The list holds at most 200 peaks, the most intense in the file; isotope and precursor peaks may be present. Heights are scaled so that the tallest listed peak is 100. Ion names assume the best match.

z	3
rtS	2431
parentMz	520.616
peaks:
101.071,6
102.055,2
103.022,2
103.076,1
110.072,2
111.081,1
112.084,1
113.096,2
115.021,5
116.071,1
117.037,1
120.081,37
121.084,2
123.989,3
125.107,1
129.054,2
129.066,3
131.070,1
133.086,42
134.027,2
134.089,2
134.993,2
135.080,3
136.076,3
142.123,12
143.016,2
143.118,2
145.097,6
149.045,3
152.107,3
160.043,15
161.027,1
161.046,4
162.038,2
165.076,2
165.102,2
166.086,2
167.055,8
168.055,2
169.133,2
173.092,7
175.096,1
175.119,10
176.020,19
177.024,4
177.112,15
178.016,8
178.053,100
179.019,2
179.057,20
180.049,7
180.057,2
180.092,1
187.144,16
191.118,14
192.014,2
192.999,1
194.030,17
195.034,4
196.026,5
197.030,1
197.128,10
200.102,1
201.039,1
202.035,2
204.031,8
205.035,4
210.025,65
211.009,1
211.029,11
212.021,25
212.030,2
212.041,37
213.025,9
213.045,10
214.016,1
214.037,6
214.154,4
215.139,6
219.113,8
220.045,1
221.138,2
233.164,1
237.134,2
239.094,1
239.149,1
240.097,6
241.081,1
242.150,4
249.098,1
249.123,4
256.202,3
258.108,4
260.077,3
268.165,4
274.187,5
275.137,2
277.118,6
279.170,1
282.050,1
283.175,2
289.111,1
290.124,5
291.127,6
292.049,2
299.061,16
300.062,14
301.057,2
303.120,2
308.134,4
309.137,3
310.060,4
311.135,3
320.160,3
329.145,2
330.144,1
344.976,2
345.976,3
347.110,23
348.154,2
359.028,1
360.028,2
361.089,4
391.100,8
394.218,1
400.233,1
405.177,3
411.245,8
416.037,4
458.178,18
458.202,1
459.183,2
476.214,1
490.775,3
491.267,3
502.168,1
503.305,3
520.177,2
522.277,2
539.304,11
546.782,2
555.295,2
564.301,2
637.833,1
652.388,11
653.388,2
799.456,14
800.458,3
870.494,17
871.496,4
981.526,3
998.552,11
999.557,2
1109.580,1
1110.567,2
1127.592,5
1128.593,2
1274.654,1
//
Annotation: 101.071 (imm. Q) | 102.055 (imm. E) | 110.072 (imm. H) | 120.081 (imm. F) | 121.084 (imm. F 13C) | 175.119 (y1) | 187.144 (a2) | 197.128 (b2-H2O) | 215.139 (b2) | 268.165 (b3-H2O) | 274.187 (y2) | 311.135 (int EQA-H2O) | 320.160 (int TAF) | 329.145 (int EQA) | 330.144 (int AFE-H2O) | 348.154 (int AFE) | 394.218 (y3-NH3) | 400.233 (y6^2) | 405.177 (int FEQ) | 411.245 (y3) | 476.214 (int AFEQ) | 491.267 (y8-NH3^2) | 522.277 (y4-NH3) | 539.304 (y4) | 555.295 (y9-H2O^2) | 564.301 (y9^2) | 637.833 (y10^2) | 652.388 (y5) | 653.388 (y5 13C) | 799.456 (y6) | 800.458 (y6 13C) | 870.494 (y7) | 871.496 (y7 13C) | 981.526 (y8-NH3) | 998.552 (y8) | 999.557 (y8 13C) | 1109.580 (y9-H2O) | 1110.567 (y9-NH3) | 1127.592 (y9) | 1128.593 (y9 13C) | 1274.654 (y10)
Call: ITAFEQAFLQHVR - confident
Molecular formula: C72H110N20O19 | Matched intensity: 23% | Cleavages seen: 11 of 12 | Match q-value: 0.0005 | Order not shown by the fragments: I1-T2

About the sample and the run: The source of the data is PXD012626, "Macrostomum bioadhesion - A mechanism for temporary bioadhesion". Taxonomy: Macrostomum lignano. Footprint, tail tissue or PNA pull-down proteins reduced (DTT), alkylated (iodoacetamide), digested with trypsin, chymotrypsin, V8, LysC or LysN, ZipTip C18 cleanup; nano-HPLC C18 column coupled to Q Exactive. Sample details: strain: DV1; material: adhesive footprints. The proteins were cleaved with trypsin. MS/MS on Q Exactive, fragmentation by HCD.